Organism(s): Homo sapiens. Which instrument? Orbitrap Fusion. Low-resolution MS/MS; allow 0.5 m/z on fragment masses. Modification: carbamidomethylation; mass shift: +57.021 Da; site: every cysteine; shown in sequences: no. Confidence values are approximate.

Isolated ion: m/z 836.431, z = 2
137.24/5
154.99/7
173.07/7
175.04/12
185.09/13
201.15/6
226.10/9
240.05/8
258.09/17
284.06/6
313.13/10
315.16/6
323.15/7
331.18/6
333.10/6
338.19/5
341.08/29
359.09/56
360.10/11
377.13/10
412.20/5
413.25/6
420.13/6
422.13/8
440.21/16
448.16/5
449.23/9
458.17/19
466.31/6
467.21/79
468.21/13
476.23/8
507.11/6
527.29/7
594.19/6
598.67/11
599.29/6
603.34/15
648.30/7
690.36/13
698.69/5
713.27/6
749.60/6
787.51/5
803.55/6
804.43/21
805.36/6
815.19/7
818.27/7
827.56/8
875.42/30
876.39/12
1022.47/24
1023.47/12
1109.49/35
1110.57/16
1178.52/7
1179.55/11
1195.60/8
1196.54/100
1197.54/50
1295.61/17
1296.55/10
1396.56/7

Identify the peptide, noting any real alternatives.
SSTTVSSFANSK(+8.01)PGSAK(+8.01)
Probability: 99%

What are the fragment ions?
y12 = 1196.54, y5 = 467.21, b4-18 = 359.09, y12 M+1 = 1197.54, y11 = 1109.49, y9 = 875.42, y10 = 1022.47, y8 = 804.43, b5-18 = 458.17, y13 = 1295.61, b3-18 = 258.09, y11 M+1 = 1110.57, y6 = 603.34, y5 M+1 = 468.21, y7 = 690.36, y10 M+1 = 1023.47, y9 M+1 = 876.39, b2 = 175.04, b4-18 M+1 = 360.10, y12^2+ = 598.67, y12-17 = 1179.55, b4 = 377.13, y3 = 313.13, y13 M+1 = 1296.55, y5-18 = 449.23, y2 = 226.10, parent-18^2+ = 827.56, b5 = 476.23, y1 = 154.99, y13^2+ = 648.30, y14 = 1396.56, y12-18 = 1178.52, y8 M+1 = 805.36, a5 = 448.16, y8-17 = 787.51

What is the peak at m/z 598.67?
The peak at m/z 598.67 is y12^2+: the last 12 residues (SSFANSKPGSAK), charge 2+.

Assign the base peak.
That peak, m/z 1196.54, is y12: the last 12 residues (SSFANSKPGSAK), charge 1+.

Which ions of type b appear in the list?
b2, b4 and b5.